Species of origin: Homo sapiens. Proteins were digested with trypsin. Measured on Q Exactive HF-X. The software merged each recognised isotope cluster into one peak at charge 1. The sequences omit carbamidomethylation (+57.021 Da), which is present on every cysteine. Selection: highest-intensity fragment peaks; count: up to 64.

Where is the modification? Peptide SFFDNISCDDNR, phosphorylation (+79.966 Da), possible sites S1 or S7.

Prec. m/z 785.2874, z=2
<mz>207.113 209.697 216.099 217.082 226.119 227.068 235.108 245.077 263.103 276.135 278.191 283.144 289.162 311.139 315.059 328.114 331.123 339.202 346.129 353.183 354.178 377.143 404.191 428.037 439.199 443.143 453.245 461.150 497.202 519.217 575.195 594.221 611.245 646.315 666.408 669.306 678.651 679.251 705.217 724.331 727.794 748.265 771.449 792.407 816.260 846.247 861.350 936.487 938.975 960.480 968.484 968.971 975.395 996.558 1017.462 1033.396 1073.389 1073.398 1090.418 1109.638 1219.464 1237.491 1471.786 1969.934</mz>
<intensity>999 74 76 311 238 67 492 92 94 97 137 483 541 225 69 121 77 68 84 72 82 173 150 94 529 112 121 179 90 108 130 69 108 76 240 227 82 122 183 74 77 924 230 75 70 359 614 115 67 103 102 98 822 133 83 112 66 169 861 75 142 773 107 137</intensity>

The modification is assigned to S7: SFFDNIS[+79.9663]CDDNR. S7, not S1, is consistent with b2+ at 235.108, b5+ at 611.245 and y6+ at 846.247.

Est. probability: 99%
Interpreted peaks: a2+ (207.11), b2+ (235.11), int(FD) (263.10), y2+ (289.16), a3+ (354.18), int(FDN) (377.14), y3+ (404.19), b4+ (497.20), y4+ (519.22), b5-NH3+ (594.22), b5+ (611.25), y5+ (679.25), b6+ (724.33), y6-H3PO4+ (748.27), y6+ (846.25), y7-H3PO4+ (861.35), y8-H3PO4+ (975.40), y8+ (1073.39), y9-H3PO4+ (1090.42), y10-H3PO4+ (1237.49)